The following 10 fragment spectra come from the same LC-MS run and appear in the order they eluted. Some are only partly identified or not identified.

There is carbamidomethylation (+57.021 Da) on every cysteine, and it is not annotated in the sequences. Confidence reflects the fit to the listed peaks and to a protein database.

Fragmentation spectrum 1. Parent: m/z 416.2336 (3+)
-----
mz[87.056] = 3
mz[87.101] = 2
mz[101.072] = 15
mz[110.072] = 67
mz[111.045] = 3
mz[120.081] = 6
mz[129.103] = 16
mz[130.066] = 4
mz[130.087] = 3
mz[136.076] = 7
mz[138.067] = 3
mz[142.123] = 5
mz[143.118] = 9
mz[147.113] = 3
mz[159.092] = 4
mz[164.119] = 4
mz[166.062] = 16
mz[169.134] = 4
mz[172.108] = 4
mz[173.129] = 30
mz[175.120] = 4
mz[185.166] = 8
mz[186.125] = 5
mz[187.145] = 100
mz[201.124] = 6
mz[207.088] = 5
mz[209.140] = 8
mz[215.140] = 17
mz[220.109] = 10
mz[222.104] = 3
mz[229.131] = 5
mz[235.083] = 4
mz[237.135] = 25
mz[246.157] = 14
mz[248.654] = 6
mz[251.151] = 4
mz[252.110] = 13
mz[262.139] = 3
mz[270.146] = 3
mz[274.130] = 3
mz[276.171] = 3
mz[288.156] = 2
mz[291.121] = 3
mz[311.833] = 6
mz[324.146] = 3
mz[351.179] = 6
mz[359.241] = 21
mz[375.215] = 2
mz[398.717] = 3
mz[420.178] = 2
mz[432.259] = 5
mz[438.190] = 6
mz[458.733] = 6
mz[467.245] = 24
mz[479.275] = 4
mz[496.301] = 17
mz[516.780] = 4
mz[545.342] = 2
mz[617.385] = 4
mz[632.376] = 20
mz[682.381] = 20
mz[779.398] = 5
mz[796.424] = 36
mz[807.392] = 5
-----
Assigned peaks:
87.056	imm N
110.072	imm H
159.092	imm W
172.108	y1-NH3
187.145	a2
209.140	int. VH-CO
215.140	b2
229.131	y2-NH3
237.135	int. VH
246.157	y2
248.654	y4²⁺
251.151	int. HL
252.110	int. HN
311.833	y7³⁺
324.146	int. WH
351.179	int. VHN
359.241	y3
398.717	y6²⁺
438.190	int. HNW
458.733	y7-NH3²⁺
467.245	y7²⁺
479.275	y4-NH3
496.301	y4
516.780	y8²⁺
682.381	y5
779.398	y6-NH3
796.424	y6
Best candidate: TLVHNWHLGR(+14.02) (0.80)
Measured neutral mass: 1245.679 Da

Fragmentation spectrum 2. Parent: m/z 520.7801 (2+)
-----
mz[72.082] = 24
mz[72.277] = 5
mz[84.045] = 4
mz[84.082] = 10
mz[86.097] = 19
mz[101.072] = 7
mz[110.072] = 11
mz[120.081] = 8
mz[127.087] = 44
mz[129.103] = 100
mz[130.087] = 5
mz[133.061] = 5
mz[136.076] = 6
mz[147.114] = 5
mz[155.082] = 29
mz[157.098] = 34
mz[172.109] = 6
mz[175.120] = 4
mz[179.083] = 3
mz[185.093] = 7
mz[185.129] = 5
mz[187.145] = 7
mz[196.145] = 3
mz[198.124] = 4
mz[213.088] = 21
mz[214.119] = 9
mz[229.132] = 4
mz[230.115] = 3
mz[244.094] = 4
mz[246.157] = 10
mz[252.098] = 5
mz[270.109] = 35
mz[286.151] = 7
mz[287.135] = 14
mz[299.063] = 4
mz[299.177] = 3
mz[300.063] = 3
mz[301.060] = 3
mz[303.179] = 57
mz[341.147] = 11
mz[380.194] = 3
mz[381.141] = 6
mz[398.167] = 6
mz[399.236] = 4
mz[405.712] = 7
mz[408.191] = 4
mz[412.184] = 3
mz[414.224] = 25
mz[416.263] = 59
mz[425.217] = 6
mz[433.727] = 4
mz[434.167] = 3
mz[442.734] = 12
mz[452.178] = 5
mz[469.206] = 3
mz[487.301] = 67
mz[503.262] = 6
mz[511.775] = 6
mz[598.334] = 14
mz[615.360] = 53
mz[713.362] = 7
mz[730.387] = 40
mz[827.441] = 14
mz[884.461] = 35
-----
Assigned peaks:
72.082	imm V
84.045	imm Q-NH3
86.097	imm L/I
101.072	imm Q
127.087	int. GP-CO
129.103	a2
155.082	int. GP
157.098	b2
172.109	y1-NH3
185.093	int. PD-CO
185.129	int. AL
213.088	int. PD
214.119	b3
229.132	y2-NH3
244.094	int. DQ
246.157	y2
270.109	int. GPD
286.151	y3-NH3
303.179	y3
341.147	int. PDQ
398.167	int. GPDQ
399.236	y4-NH3
405.712	y8-NH3²⁺
408.191	b5-H2O
412.184	int. PDQA
414.224	y8²⁺
416.263	y4
433.727	y9-H2O²⁺
442.734	y9²⁺
487.301	y5
511.775	parent-H2O²⁺
598.334	y6-NH3
615.360	y6
713.362	y7-NH3
730.387	y7
827.441	y8
884.461	y9
Best candidate: GVGPDQALGGR(+14.02) (0.80)
Measured neutral mass: 1039.546 Da

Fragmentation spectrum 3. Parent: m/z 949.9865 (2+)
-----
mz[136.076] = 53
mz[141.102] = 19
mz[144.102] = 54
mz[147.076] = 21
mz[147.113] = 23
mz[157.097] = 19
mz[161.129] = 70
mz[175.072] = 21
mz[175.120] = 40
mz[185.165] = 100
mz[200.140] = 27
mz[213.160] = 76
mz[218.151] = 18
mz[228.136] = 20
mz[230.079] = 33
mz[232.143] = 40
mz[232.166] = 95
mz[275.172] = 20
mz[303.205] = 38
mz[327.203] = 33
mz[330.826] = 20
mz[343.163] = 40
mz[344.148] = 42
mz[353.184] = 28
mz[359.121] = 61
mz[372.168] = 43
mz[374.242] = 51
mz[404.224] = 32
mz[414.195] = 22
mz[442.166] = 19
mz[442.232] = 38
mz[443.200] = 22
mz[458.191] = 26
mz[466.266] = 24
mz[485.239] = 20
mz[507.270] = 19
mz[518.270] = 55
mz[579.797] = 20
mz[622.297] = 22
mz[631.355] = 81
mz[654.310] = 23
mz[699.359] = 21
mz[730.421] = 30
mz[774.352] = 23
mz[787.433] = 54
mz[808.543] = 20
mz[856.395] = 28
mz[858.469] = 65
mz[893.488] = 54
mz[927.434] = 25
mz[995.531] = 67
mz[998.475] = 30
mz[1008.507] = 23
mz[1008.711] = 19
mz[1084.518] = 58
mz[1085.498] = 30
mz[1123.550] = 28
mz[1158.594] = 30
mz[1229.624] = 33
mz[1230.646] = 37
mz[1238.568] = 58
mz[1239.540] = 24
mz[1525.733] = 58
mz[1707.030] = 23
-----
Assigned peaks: no assignments
Best candidate: none found
Measured neutral mass: 1897.958 Da

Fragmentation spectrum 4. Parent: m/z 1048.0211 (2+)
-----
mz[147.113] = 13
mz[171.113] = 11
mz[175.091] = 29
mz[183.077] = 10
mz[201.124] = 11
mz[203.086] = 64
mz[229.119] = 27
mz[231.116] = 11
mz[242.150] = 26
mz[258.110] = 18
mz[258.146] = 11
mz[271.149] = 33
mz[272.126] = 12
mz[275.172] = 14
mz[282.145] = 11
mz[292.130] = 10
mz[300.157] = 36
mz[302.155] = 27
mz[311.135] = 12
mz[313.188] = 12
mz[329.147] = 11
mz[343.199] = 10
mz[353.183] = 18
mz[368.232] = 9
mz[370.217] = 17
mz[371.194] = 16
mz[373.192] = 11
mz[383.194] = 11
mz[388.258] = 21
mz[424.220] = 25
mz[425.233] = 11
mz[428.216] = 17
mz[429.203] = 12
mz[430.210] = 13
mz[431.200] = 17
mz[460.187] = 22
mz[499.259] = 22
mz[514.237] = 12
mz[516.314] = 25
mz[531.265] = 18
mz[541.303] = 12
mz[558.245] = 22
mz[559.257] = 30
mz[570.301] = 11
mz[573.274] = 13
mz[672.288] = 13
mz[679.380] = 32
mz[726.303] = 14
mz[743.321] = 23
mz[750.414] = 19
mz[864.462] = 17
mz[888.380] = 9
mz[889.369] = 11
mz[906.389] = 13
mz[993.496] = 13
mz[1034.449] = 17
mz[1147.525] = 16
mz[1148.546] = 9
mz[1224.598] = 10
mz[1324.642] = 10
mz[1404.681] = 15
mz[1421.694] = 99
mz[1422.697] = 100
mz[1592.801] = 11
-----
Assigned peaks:
147.113	y1
175.091	a2
203.086	b2
242.150	int. AGL
258.110	int. EAG
258.146	y2-NH3
275.172	y2
282.145	int. VEA-H2O
300.157	int. VEA
302.155	b3
371.194	int. EAGL
388.258	y3
429.203	int. PTTE
431.200	b4
516.314	y4
531.265	a6
558.245	int. PTTEE
559.257	b6
672.288	int. PTTEEN
679.380	y5
750.414	y6
864.462	y7
993.496	y8
1324.642	y11
1404.681	y12-NH3
1421.694	y12
1422.697	y12 iso1
Best candidate: AMVEAGLPTTEENAYQLQK selected as M+2 (0.99)
Measured neutral mass: 2094.028 Da (M+2 peak) | Residues the ladder does not order: A1-M2, A5-G6, T9-E11

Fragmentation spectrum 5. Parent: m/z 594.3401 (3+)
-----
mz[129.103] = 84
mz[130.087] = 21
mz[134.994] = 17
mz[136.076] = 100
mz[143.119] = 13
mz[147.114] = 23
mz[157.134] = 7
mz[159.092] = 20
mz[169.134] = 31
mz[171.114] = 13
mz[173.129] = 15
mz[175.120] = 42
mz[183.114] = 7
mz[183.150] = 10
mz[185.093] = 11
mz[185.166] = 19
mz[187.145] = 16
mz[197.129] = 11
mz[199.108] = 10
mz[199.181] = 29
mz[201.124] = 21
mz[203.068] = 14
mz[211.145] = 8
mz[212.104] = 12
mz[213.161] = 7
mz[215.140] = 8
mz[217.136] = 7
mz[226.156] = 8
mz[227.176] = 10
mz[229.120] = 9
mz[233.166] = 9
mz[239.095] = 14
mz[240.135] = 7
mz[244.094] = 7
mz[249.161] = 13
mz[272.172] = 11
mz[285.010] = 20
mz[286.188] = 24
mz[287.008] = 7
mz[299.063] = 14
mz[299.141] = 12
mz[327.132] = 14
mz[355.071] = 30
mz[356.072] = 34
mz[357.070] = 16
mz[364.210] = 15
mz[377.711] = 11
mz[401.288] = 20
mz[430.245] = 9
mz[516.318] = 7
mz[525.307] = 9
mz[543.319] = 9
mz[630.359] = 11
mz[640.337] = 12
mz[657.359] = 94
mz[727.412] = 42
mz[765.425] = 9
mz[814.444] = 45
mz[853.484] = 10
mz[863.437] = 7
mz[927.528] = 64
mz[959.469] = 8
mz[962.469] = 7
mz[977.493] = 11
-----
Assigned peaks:
175.120	y1
203.068	b2
327.132	int. PND
364.210	y6²⁺
377.711	b7²⁺
401.288	y3
516.318	y4
525.307	b5-H2O
543.319	b5
630.359	y5
640.337	b6-NH3
657.359	b6
727.412	y6
814.444	y7
853.484	b8
927.528	y8
Best candidate: SDIKVNPVISPNDILR selected as M+1 (0.99)
Measured neutral mass: 1779.998 Da (M+1 peak) | Residues the ladder does not order: S1-D2, I3-V5

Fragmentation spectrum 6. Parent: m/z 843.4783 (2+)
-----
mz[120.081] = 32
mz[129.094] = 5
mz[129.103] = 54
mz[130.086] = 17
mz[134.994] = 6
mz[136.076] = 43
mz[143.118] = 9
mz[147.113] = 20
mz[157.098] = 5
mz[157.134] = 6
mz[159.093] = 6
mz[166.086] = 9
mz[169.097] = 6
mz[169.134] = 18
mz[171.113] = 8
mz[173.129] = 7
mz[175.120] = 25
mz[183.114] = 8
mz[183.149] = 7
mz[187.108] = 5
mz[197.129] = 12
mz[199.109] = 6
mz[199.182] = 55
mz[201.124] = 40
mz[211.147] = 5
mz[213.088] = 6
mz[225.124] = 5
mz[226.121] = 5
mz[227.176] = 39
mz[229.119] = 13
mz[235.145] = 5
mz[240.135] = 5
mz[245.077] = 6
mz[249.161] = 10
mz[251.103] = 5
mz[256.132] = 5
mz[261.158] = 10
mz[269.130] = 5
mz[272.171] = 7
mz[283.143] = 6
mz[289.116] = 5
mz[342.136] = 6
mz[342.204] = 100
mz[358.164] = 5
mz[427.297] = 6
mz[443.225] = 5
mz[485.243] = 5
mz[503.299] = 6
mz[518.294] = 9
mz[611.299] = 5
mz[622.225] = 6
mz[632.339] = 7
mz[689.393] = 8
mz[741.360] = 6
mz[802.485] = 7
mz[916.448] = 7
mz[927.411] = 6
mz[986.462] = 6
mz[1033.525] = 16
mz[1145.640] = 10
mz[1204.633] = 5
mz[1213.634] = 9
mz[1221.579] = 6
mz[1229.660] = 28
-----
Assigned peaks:
129.103	y1-H2O
130.086	y1-NH3
147.113	y1
199.182	a2
227.176	b2
261.158	y2
289.116	int. SNS
342.204	b3
518.294	y5
632.339	y6
1033.525	y10
1229.660	y12
Best candidate: LIDIPVSNSLNSGINK selected as M+2 (0.99)
Measured neutral mass: 1684.942 Da (M+2 peak) | Residues the ladder does not order: P5-V6, S7-L10, S12-I14

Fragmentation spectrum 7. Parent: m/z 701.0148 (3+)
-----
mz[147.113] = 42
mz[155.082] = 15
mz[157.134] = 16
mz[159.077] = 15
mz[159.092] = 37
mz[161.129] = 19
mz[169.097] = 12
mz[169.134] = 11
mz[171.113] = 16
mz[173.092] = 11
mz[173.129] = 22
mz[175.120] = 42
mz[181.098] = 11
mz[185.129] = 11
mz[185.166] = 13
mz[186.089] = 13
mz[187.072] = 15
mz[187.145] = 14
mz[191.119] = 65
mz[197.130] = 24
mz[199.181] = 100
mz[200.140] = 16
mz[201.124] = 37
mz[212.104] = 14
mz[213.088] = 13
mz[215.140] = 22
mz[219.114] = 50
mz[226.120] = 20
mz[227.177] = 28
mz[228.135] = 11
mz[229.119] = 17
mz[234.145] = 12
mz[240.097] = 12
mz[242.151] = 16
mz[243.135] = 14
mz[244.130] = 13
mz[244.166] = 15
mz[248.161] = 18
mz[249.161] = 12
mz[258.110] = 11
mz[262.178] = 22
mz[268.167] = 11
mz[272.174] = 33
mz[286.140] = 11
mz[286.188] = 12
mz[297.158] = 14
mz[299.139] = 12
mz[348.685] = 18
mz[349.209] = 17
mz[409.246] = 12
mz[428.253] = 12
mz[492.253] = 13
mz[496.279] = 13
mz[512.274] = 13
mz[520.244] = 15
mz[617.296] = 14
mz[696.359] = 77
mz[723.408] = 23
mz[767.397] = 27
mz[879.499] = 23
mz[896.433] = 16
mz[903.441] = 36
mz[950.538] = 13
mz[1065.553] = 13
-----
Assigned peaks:
147.113	y1
199.181	a2
227.177	b2
242.151	int. GLA
248.161	y2
286.140	int. N(+0.98)GL
348.685	y6²⁺
349.209	y3
512.274	y4
696.359	y6
767.397	y7
896.433	y8
Best candidate: IIFSN(+0.98)GLADSGQEAPSYTTK selected as M+1 (0.85)
Measured neutral mass: 2100.023 Da (M+1 peak) | Residues the ladder does not order: F3-Q12, P15-S16

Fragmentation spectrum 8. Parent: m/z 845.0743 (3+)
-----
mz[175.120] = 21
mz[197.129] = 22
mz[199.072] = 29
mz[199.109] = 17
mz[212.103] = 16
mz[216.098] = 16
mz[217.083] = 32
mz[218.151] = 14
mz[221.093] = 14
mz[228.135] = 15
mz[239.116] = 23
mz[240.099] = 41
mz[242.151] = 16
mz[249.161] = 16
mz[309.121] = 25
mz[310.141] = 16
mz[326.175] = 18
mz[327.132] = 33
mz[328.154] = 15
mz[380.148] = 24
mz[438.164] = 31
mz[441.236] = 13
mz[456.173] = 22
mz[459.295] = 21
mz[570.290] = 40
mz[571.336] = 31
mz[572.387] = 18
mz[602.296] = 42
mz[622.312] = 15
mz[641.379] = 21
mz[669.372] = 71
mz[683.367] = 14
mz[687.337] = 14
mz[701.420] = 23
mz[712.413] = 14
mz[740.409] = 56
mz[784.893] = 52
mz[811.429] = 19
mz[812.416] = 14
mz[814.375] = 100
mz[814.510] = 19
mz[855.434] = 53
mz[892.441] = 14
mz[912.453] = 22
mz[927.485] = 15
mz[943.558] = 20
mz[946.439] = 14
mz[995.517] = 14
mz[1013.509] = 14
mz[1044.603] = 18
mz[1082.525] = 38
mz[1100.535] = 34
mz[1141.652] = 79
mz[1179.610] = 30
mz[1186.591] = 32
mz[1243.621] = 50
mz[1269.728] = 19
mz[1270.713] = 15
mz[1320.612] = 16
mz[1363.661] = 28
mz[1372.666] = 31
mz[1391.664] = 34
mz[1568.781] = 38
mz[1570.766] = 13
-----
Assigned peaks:
239.116	b2-H2O
240.099	b2-NH3
326.175	int. PVE
327.132	b3-NH3
380.148	int. SEY
456.173	b4-NH3
602.296	y4
622.312	y10²⁺
784.893	y13²⁺
814.375	y6
892.441	y15²⁺
946.439	b8-H2O
1186.591	y9
1243.621	y10
1372.666	y11
1568.781	y13
Best candidate: QQSEYINTPVEGPFKPDTYRY selected as M+1 (0.80); else Q(+0.98)QSEYINTPVEGPFKPDTYRY (0.05)
Measured neutral mass: 2532.201 Da (M+1 peak)

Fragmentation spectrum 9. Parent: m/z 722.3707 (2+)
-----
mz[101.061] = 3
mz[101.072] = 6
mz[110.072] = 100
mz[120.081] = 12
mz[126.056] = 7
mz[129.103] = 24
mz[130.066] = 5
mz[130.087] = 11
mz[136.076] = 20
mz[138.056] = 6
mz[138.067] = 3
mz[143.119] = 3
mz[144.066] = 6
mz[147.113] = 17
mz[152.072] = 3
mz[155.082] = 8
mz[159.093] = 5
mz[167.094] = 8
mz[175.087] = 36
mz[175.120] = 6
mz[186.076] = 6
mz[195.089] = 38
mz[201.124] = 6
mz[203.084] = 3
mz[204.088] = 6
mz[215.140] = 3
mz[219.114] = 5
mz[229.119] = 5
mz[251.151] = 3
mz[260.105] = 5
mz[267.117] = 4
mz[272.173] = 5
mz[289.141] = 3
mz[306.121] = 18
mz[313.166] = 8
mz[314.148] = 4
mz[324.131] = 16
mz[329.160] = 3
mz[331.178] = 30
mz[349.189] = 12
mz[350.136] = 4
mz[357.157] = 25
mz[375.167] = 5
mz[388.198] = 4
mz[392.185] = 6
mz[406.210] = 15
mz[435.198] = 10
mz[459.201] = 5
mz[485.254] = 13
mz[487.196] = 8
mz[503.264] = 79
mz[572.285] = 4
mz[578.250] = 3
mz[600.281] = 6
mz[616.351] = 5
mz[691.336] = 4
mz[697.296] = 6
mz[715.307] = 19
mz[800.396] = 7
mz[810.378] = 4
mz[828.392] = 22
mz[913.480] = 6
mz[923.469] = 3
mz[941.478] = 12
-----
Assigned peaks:
110.072	imm H
129.103	y1-H2O
130.087	y1-NH3
136.076	imm Y
147.113	y1
155.082	int. PG
159.093	imm W
167.094	a2
195.089	b2
201.124	int. LD-CO
229.119	int. LD
260.105	int. GW(+15.99)
306.121	b3-H2O
324.131	b3
331.178	y2-H2O
349.189	y2
350.136	int. GEY
357.157	int. PGW(+15.99)
388.198	y3-H2O
392.185	int. YLD
406.210	y3
459.201	a4
485.254	y4-H2O
487.196	b4
503.264	y4
572.285	a5
600.281	b5
616.351	y5
697.296	b6-H2O
715.307	b6
800.396	a7
810.378	b7-H2O
828.392	b7
913.480	a8
923.469	b8-H2O
941.478	b8
Best candidate: HGEYLDLLPGW(+15.99)K (0.90)
Error: +5.1 ppm | Measured neutral mass: 1442.727 Da | Residues the ladder does not order: H1-G2

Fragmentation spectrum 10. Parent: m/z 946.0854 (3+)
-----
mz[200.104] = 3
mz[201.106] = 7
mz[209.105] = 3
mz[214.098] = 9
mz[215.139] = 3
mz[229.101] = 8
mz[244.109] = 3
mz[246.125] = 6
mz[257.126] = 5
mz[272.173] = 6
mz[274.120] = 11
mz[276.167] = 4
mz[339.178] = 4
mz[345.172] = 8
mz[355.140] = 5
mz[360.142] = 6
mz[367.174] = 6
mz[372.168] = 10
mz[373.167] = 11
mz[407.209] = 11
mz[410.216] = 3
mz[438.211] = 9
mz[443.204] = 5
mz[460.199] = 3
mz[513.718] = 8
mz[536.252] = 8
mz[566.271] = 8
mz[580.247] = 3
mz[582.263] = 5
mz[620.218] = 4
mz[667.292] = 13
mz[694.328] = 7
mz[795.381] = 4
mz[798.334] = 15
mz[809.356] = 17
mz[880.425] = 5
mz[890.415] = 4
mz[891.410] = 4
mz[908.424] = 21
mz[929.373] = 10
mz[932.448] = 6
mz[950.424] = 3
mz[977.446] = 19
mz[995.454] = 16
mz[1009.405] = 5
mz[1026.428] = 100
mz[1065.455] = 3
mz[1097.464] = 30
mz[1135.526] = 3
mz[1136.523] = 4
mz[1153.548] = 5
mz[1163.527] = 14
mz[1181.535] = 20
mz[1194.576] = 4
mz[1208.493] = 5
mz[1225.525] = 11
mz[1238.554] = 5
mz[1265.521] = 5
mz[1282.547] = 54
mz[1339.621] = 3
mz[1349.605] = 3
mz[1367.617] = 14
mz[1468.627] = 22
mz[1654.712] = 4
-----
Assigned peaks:
200.104	int. AQ
201.106	int. PM-CO
209.105	int. AH
229.101	int. PM
244.109	int. WG
246.125	int. SW-CO
257.126	int. QQ
274.120	int. SW
276.167	y2
339.178	a4
345.172	int. WW-CO
360.142	int. PMM
367.174	b4
372.168	int. WGQ
373.167	int. WW
407.209	y3
410.216	a5
438.211	b5
443.204	int. WGQA
460.199	int. SWW
513.718	y8²⁺
536.252	y4
566.271	b6
582.263	b11-H2O²⁺
667.292	y5
694.328	b7
798.334	y6
809.356	b8
880.425	a9
890.415	b9-H2O
908.424	b9
929.373	y7
977.446	b10-H2O
995.454	b10
1009.405	y8-NH3
1026.428	y8
1097.464	y9
1153.548	a11
1163.527	b11-H2O
1181.535	b11
1208.493	y10-NH3
1225.525	y10
1265.521	y11-NH3
1282.547	y11
1339.621	a12
1349.605	b12-H2O
1367.617	b12
1468.627	y12
1654.712	y13
Best candidate: GTAHAQQDVSWWWGQAPMMMEMTR selected as M+1 (0.99)
Measured neutral mass: 2835.234 Da (M+1 peak) | Residues the ladder does not order: G1-H4, T23-R24

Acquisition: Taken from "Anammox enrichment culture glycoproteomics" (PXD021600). Organisms in this study: Candidatus Kuenenia stuttgartensis and Candidatus Brocadia sapporoensis. Sample details: material: enrichment culture biomass. Cleavage enzyme: trypsin. Fragmentation by HCD; spectra measured on Q Exactive.